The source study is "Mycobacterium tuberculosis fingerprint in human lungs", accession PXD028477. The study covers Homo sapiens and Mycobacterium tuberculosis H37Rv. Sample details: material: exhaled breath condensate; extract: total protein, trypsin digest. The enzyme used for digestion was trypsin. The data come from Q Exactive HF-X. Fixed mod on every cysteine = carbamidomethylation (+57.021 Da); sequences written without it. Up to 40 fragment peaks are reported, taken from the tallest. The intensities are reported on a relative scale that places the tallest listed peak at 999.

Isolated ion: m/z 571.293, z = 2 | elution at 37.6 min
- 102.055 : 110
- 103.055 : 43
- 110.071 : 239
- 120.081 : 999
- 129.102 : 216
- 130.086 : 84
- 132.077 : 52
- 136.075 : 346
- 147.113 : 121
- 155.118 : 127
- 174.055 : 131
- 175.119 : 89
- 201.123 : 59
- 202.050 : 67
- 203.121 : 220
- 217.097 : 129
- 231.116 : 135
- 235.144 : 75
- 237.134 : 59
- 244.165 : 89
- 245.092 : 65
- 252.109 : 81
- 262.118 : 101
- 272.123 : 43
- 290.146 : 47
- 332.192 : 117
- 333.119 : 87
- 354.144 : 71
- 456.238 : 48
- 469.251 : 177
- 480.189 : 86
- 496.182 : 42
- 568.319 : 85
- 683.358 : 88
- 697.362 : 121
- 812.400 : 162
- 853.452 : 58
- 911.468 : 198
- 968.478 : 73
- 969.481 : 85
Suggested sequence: VMVENSHGLR - more likely than not, 80%
Precursor neutral mass: 1140.571 Da
Explained peaks:
- 102.055 : 110 = E immonium
- 103.055 : 43 = n/a
- 110.071 : 239 = H immonium
- 120.081 : 999 = n/a
- 129.102 : 216 = n/a
- 130.086 : 84 = n/a
- 132.077 : 52 = n/a
- 136.075 : 346 = n/a
- 147.113 : 121 = n/a
- 155.118 : 127 = n/a
- 174.055 : 131 = n/a
- 175.119 : 89 = y1
- 201.123 : 59 = n/a
- 202.050 : 67 = n/a
- 203.121 : 220 = a2
- 217.097 : 129 = n/a
- 231.116 : 135 = b2
- 235.144 : 75 = n/a
- 237.134 : 59 = n/a
- 244.165 : 89 = n/a
- 245.092 : 65 = n/a
- 252.109 : 81 = n/a
- 262.118 : 101 = n/a
- 272.123 : 43 = n/a
- 290.146 : 47 = n/a
- 332.192 : 117 = n/a
- 333.119 : 87 = n/a
- 354.144 : 71 = n/a
- 456.238 : 48 = y8^2
- 469.251 : 177 = n/a
- 480.189 : 86 = n/a
- 496.182 : 42 = n/a
- 568.319 : 85 = n/a
- 683.358 : 88 = y6
- 697.362 : 121 = n/a
- 812.400 : 162 = y7
- 853.452 : 58 = n/a
- 911.468 : 198 = y8
- 968.478 : 73 = n/a
- 969.481 : 85 = n/a